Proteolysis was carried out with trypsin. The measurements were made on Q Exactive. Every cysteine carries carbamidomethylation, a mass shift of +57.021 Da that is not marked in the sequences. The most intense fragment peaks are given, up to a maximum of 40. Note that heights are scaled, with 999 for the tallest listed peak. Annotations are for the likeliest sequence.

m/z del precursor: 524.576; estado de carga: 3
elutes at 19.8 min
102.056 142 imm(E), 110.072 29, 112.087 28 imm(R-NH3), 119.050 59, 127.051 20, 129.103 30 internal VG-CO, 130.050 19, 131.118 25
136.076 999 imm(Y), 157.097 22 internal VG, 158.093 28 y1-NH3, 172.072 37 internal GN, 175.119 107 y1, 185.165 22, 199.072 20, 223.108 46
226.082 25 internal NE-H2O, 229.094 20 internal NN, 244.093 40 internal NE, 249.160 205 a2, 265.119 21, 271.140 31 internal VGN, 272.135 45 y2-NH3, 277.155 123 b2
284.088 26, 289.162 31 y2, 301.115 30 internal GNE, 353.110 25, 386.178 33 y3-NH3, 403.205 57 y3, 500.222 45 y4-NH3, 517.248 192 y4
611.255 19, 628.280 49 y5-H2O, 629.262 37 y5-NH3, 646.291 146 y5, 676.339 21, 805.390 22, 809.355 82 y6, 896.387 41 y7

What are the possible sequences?
YLVGNESYENNNR, probability 99%

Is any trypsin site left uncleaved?
No missed cleavages.

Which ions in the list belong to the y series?
y1, y2, y3, y4, y5, y6 and y7.

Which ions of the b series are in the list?
b2.

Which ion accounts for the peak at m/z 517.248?
m/z 517.248 is y4: the last 4 residues (NNNR), charge 1+.